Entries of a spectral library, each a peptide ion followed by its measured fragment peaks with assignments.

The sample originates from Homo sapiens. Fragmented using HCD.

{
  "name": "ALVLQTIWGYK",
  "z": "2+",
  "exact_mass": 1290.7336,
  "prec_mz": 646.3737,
  "peak_mz": [120.0804, 129.1020, 130.0858, 136.0754, 147.1125, 157.1333, 159.0914, 173.1280, 175.1187, 185.1280, 185.1644, 187.1442, 199.1803, 201.1228, 205.1182, 213.1591, 227.1747, 233.1642, 235.1183, 239.1133, 239.1751, 242.1497, 244.1071, 260.1963, 284.1963, 310.1751, 312.1773, 314.1496, 320.1705, 325.1864, 338.1825, 341.2187, 343.1979, 367.1961, 392.2021, 409.2293, 417.2194, 438.2731, 460.2894, 553.2758, 609.3453, 660.4116, 666.3594, 703.3527, 709.3387, 725.8205, 726.3334, 767.4067, 793.8695, 807.3652, 820.4325, 821.4392, 866.4295, 877.4765, 878.4565, 895.4817, 933.5359, 934.5396, 965.5006, 1008.5712, 1049.4919, 1064.5992, 1107.6433, 1150.5389],
  "height": [37, 46, 9, 44, 17, 84, 14, 17, 61, 100, 28, 15, 26, 8, 15, 13, 27, 8, 13, 19, 12, 13, 8, 8, 42, 14, 19, 9, 8, 22, 14, 11, 13, 33, 14, 66, 19, 8, 12, 72, 23, 13, 15, 16, 10, 23, 12, 45, 12, 10, 16, 16, 12, 11, 27, 32, 10, 13, 13, 44, 12, 8, 15, 9],
  "annotation": ["", "y1-H2O", "y1-NH3", "Y immonium", "y1", "a2", "W immonium", "", "", "b2", "int LV-CO", "", "", "", "", "int LV", "", "", "", "", "", "int LQ", "int WG", "", "b3", "y2", "", "", "", "int LQT-H2O", "", "int VLQ", "int LQT", "y3", "", "", "", "", "", "y4", "", "", "y5", "", "", "", "", "y6", "", "", "", "", "", "", "", "", "", "", "", "", "", "", "", ""]
}
Confidence: high